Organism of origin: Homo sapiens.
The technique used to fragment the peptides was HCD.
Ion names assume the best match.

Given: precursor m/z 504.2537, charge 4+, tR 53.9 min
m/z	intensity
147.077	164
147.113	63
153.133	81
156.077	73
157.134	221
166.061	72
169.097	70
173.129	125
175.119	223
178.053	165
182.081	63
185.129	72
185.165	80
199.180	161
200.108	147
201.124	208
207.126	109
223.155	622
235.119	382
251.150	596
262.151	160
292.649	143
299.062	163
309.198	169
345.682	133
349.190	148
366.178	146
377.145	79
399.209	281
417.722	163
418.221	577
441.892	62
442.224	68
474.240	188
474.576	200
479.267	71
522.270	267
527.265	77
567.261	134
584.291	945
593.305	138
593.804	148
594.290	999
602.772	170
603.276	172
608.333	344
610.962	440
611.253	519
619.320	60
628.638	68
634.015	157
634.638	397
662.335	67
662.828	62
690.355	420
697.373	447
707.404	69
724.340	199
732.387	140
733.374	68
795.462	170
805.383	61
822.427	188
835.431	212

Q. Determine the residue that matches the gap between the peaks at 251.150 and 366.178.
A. They sit 115.028 apart, and that matches aspartate (D) (residue mass 115.027).

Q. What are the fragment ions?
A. 175.12 y1, 262.15 y2, 399.21 y3, 200.11 y3^2, 527.27 y4, 584.29 y5, 292.65 y5^2, 697.37 y6, 349.19 y6^2, 593.80 y10^2, 662.34 y11^2, 441.89 y11^3, 474.24 y12^3, 251.15 b2, 366.18 b3, 479.27 b4, 594.29 b5, 602.77 b10^2, 567.26 y5-NH3, 223.16 a2, 207.13 int. PH-CO, 235.12 int. PH, 377.15 int. FND, 724.34 int. PHFNDI, 442.22 y11^3+i, 474.58 y12^3+i, 603.28 b10^2+i

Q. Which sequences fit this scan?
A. HIDLDPHFNDILGQHSR
Estimated probability: 0.99